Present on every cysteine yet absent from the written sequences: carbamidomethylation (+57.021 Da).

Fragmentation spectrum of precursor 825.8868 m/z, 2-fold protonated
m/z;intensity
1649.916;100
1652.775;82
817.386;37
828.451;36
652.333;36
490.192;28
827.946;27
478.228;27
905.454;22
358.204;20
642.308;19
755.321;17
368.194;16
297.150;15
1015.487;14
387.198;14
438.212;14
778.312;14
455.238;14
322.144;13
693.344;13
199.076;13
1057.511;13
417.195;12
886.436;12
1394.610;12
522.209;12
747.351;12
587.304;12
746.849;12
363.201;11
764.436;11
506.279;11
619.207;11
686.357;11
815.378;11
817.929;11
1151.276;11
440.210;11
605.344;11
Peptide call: TGVGASYEAYVDGAYK, probability 90%
Modified residues: none
Molecular formula: C74H107N17O26
Precursor error: +1.0 ppm
Matched intensity: 22%
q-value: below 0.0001
Protein match: Glucoamylase (CCNA_02365, A0A0H3C8W2)
Location: 33-48
Order not fixed by the main ion series: T1-G2, V3-Y7, V11-K16
Peak assignments:
297.150 b4-H2O+
363.201 y3-H2O+
368.194 b5-H2O+
652.333 y6+
746.849 y14++
747.351 y14++ iso1
815.378 y7+
817.386 precursor-NH3++
886.436 y8+
1015.487 y9+

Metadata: The sample was taken from Caulobacter vibrioides NA1000. Recorded for this sample: strain: NA1000; material: whole cells. Proteolysis was carried out with trypsin. MS/MS acquired on timsTOF Pro.